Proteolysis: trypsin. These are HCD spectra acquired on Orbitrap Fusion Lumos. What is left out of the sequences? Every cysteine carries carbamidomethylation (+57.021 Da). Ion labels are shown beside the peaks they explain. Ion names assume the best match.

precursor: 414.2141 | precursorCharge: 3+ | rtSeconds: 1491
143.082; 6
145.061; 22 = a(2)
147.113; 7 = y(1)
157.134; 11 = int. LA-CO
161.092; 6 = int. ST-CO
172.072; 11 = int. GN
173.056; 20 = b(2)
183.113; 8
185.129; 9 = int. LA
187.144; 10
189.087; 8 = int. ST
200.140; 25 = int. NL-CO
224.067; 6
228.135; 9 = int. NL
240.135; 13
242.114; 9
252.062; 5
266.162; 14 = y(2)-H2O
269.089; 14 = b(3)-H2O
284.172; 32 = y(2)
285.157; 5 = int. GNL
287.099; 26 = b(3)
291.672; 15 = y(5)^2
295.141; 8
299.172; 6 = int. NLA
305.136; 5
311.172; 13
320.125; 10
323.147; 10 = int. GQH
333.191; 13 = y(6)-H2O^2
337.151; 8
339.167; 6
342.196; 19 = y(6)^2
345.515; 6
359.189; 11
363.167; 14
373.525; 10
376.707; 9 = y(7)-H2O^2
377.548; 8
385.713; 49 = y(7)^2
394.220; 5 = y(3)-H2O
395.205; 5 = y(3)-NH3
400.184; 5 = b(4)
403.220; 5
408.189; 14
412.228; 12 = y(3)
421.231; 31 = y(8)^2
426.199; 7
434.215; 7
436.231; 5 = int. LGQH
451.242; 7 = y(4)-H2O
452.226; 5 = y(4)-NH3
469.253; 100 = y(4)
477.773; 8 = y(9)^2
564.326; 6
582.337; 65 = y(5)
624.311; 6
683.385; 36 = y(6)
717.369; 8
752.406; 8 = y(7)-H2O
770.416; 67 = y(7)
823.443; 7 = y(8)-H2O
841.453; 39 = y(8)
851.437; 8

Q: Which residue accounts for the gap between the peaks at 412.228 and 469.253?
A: gap=57.025; residue=glycine (G); residue mass=57.021

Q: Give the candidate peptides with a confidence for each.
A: DGNLASTLGQHK
Estimated probability: 0.99
Close rivals: none close

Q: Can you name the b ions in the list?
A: b2, b3 and b4.

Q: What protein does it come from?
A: F-box-like/WD repeat-containing protein TBL1XR1 (TBL1XR1, Q9BZK7, Homo sapiens), residues 255 to 266 (shared; other genes: 3).

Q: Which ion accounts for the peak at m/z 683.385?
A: The signal at m/z 683.385 corresponds to y(6), namely the last 6 residues (TLGQHK), charge 1+.

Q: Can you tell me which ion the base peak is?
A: m/z 469.253 is assigned as y(4), that is, the last 4 residues (GQHK), charge 1+.